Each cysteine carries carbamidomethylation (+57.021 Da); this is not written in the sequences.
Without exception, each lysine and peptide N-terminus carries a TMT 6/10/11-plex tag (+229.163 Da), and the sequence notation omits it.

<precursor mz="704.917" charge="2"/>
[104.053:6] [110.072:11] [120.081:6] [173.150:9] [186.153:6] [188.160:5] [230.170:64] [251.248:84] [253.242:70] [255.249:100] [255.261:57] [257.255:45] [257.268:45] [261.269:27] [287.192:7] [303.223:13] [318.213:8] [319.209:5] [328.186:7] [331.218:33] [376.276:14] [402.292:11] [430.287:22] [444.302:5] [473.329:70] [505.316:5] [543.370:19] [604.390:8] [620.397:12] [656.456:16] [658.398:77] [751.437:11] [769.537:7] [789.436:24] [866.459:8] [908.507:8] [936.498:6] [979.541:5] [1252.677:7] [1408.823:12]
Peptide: TVLDMFPK - 99%
Mods: only the fixed ones
Theoretical neutral mass: 1407.8202 Da
Share of listed intensity explained: 45%
Precursor neutral mass: 1407.819 Da
Annotated peaks: 658.398 is b4; 473.329 is y2; 230.170 is intact tag; 331.218 is b1; 789.436 is b5; 430.287 is b2; 543.370 is b3; 376.276 is y1; 303.223 is a1; 1408.823 is precursor; 620.397 is y3; 751.437 is y4; 402.292 is a2; 866.459 is y5; 908.507 is a6; 328.186 is internal VLD; 120.081 is Imm-F; 104.053 is Imm-M; 936.498 is b6; 979.541 is y6

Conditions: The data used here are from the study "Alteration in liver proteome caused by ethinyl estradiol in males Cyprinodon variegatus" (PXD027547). Origin (species): Cyprinodon variegatus. Conditions of this sample: run type: fraction series; material: liver; sex: male; TMT mix: 5 ethinyl estradiol 100 ng/L pools and 5 solvent control (DMSO) pools; time: 7 days exposure. Protein cleavage by trypsin. Run on LTQ Orbitrap Elite.